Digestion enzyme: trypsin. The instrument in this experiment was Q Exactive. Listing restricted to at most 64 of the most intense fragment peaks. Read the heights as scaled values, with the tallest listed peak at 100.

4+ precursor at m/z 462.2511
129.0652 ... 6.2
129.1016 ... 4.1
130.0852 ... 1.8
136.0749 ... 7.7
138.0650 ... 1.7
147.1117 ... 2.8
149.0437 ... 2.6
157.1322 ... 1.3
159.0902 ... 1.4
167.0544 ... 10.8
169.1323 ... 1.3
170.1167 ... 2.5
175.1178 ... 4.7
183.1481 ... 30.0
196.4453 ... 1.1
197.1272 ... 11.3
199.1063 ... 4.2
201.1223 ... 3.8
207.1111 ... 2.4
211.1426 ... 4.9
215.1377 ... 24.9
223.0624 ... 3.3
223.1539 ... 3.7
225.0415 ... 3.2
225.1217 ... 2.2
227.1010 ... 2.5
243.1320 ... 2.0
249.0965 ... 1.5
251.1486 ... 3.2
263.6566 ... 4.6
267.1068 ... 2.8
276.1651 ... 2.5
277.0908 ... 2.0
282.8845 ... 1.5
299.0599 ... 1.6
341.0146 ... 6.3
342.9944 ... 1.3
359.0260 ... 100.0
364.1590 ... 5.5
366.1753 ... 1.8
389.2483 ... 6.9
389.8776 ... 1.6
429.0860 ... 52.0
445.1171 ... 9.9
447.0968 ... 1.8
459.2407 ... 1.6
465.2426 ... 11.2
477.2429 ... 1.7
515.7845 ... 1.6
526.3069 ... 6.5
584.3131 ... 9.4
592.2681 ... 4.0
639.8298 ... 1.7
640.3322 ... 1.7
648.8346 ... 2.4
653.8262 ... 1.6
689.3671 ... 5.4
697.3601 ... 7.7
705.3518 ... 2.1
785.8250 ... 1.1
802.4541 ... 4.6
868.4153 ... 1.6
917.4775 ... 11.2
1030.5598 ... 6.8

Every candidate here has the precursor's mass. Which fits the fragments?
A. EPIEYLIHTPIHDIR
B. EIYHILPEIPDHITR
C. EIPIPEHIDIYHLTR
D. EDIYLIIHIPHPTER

C fits best.

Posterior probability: 0.99
Labelled peaks: y1 = 175.1178 | y2 = 276.1651 | y3 = 389.2483 | y4 = 526.3069 | y4^2 = 263.6566 | y5 = 689.3671 | y6 = 802.4541 | y7 = 917.4775 | y7^2 = 459.2407 | y8 = 1030.5598 | y8^2 = 515.7845 | y9^2 = 584.3131 | y9^3 = 389.8776 | y10^2 = 648.8346 | y11^2 = 697.3601 | y11^3 = 465.2426 | b2 = 243.1320 | y10-H2O^2 = 639.8298 | b2-H2O = 225.1217 | a2 = 215.1377 | internal PEH = 364.1590 | internal HID = 366.1753 | internal IPEH = 477.2429 | internal PEHID = 592.2681 | internal PEHIDI = 705.3518 | Y immonium = 136.0749 | y10-H2O^2 iso1 = 640.3322